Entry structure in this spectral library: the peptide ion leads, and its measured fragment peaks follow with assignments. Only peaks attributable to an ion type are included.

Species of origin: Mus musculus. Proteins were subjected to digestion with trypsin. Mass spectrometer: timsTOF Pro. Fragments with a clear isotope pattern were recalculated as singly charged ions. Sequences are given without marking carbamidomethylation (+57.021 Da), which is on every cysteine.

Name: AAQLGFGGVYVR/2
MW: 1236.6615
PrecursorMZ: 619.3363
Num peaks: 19
271.139 110 b3
274.186 13 y2
356.229 87 a4
384.226 47 b4
437.252 84 y3
441.245 29 b5
475.760 14 y9-NH3^2+
536.315 23 y4
576.304 20 y5-NH3
588.314 115 b6
593.336 75 y5
645.340 13 b7
650.361 417 y6
702.354 17 b8
797.430 335 y7
854.450 999 y8
967.537 413 y9
1078.566 25 y10-NH3
1095.593 100 y10
Estimated confidence: secure